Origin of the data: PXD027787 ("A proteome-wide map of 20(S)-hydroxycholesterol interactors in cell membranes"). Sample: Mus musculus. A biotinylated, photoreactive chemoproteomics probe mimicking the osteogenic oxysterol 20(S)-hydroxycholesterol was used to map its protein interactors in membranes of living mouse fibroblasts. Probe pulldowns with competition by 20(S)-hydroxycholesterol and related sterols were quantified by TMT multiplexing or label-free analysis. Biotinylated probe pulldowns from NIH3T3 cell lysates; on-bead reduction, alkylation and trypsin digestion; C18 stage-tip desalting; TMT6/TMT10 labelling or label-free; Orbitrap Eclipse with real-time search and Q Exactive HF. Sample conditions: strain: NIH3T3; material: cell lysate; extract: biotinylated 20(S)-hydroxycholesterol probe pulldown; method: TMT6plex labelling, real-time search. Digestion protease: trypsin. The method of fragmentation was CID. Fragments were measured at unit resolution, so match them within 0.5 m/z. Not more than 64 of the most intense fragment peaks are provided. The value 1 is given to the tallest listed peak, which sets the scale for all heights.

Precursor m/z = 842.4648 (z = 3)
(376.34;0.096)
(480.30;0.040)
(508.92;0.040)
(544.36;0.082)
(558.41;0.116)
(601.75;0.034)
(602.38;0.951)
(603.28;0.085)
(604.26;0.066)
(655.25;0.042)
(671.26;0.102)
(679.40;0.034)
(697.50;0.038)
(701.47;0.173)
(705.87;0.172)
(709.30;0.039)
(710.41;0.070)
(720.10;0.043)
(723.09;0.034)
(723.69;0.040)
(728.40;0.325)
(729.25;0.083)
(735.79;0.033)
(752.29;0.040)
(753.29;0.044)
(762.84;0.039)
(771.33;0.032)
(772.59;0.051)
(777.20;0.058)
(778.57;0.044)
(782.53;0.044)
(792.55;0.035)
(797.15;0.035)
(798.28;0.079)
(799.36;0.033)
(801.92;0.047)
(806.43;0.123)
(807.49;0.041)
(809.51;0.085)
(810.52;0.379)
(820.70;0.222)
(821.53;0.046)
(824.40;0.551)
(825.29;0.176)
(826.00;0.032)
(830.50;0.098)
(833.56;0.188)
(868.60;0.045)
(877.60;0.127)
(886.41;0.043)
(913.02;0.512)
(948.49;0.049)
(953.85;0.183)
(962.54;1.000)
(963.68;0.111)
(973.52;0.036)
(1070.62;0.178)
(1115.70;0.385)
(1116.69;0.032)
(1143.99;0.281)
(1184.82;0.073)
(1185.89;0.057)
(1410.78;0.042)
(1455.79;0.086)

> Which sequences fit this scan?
{"[+229.1629]-EK[+229.1629]NEGVPENPSNAVPEK[+229.1629]": "99%"}

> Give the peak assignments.
y1 = 376.34, y3 = 602.38, y4 = 701.47, y5 = 772.59, y6 = 886.41, y7 = 973.52, y8 = 1070.62, y11 = 1410.78, y11^2+ = 705.87, b3 = 830.50, b4^2+ = 480.30, b5^2+ = 508.92, b6 = 1115.70, b6^2+ = 558.41, b8^2+ = 671.26, b9 = 1455.79, b9^2+ = 728.40, b11^2+ = 820.70, b12^2+ = 877.60, b13^2+ = 913.02, b14^2+ = 962.54, b14-18^2+ or b14-17^2+ = 953.85, y3 isotope = 603.28, b6 isotope = 1116.69

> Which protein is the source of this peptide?
Small ribosomal subunit protein uS15m (Mrps15, Q9DC71), residues 238 to 254.

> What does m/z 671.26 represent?
Identity of m/z 671.26: b8^2+ - the first 8 residues (EKNEGVPE), charge 2+.